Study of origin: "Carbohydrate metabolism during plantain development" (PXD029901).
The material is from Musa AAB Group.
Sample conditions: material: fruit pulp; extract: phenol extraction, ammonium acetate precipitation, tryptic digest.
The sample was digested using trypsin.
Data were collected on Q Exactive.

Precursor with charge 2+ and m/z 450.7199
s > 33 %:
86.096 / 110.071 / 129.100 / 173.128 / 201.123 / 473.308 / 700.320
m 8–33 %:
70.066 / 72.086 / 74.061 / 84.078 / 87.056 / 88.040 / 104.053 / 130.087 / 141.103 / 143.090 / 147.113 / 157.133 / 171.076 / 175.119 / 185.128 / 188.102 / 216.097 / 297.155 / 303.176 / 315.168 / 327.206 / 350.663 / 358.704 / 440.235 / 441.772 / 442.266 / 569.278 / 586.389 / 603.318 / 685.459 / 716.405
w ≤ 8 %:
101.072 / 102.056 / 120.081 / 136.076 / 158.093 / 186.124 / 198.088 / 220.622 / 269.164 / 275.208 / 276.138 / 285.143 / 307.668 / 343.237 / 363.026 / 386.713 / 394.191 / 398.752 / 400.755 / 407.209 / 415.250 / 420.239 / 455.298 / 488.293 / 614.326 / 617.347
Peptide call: SLMEHGAR, near certain
Modifications: none | Molecular formula: C36H61N13O12S | Calculated monoisotopic mass: 899.4283 Da | Mass error: -3.4 ppm | Explained intensity: 42% | Bond coverage: 6 of 7 | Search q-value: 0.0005 | Observed mass: 899.425 Da | Order not fixed by the main ion series: G6-A7
Fragment annotation: y1+ (175.119), y3+ (303.176), y4+ (440.235), y4++ (220.622), y5+ (569.278), y5++ (285.143), y6+ (700.320), y6++ (350.663), y7++ (407.209), b2+ (201.123), y1-NH3+ (158.093), y5-H2O++ (276.138), a2+ (173.128), imm(L/I) (86.096), imm(E) (102.056), imm(M) (104.053), imm(H) (110.071)